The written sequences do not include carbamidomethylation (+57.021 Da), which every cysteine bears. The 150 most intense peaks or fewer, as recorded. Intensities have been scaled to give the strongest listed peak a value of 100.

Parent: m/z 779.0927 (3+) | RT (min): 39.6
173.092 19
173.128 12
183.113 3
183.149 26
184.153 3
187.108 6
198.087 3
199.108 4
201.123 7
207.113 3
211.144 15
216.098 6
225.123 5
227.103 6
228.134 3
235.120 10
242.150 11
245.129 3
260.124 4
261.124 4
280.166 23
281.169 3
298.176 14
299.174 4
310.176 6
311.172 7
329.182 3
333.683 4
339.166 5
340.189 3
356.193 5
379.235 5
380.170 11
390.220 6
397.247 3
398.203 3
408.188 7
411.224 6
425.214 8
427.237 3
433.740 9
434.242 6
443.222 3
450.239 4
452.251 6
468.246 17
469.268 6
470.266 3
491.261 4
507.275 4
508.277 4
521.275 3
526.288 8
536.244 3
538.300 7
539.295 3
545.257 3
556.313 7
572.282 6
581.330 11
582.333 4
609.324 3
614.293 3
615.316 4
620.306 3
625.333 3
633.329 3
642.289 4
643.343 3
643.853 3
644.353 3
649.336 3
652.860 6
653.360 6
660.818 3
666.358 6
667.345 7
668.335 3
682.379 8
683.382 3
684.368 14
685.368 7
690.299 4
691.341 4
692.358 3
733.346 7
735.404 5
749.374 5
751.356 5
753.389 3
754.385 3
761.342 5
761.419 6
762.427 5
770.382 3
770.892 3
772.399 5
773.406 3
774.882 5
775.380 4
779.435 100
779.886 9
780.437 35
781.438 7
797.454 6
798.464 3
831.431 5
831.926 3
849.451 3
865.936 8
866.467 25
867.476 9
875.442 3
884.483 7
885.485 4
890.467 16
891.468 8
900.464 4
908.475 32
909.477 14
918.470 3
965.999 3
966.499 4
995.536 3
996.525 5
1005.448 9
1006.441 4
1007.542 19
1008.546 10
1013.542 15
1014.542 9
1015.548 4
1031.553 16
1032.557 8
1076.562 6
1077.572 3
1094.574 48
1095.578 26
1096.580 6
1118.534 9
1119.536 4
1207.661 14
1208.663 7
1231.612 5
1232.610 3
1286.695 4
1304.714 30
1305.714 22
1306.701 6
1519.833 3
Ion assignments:
310.176: y2
411.224: y3
468.246: y4
581.330: y5
682.379: y6
390.220: y7++
908.475: y8
1007.542: y9
1094.574: y10
1207.661: y11
1304.714: y12
652.860: y12++
242.150: b2
299.174: b3
356.193: b4
556.313: b6
684.368: b7
797.454: b8
884.483: b9
1031.553: b10
450.239: y4-H2O
761.419: y7-H2O
1076.562: y10-H2O
1286.695: y12-H2O
644.353: y12-NH3++
225.123: b2-NH3
339.166: b4-NH3
452.251: b5-NH3
538.300: b6-H2O
666.358: b7-H2O
667.345: b7-NH3
866.467: b9-H2O
1013.542: b10-H2O
173.128: int. LS-CO
183.113: int. LS-H2O
183.149: int. PL-CO
187.108: int. SV
198.087: int. SQ-H2O
199.108: int. PT
201.123: int. LS
211.144: int. PL
216.098: int. SQ
227.103: int. EP
228.134: int. GGL
245.129: int. FP
280.166: int. PLS-H2O
298.176: int. PLS
311.172: int. LSQ-H2O
329.182: int. LSQ
397.247: int. PLSV
526.288: int. PLSVE
633.329: int. PTLGTY
184.153: int. PL-CO M+1
281.169: int. PLS-H2O M+1
582.333: y5 M+1
653.360: y12++ M+1
683.382: y6 M+1
685.368: b7 M+1
762.427: y7-H2O M+1
798.464: b8 M+1
867.476: b9-H2O M+1
885.485: b9 M+1
909.477: y8 M+1
1008.546: y9 M+1
1014.542: b10-H2O M+1
1015.548: b10-H2O M+2
1032.557: b10 M+1
1077.572: y10-H2O M+1
1095.578: y10 M+1
1096.580: y10 M+2
1208.663: y11 M+1
1305.714: y12 M+1
Candidate: LQGGLSQLSFPLSVEPTLGTYK
Reliability: 0.98
Runners-up: none close
Elemental formula: C107H171N25O33 | Theoretical neutral mass: 2334.2471 Da | Bonds covered: 18 of 21 | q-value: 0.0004 | Measured neutral mass: 2334.256 Da | Residues whose order the peaks leave open: L1-Q2, L5-S6, Y21-K22

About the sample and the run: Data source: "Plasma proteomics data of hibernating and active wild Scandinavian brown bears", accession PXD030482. Species: Ursus arctos arctos. Plasma proteomics of wild subadult Scandinavian brown bears sampled during hibernation (winter) and in the active state (summer). Paired winter and summer samples from the same bears allow identification of proteins linked to hibernation physiology. Sample conditions: material: blood plasma (EDTA); extract: 50K MWCO filter permeate. The sample was digested using trypsin. Measured on Q Exactive HF (HCD).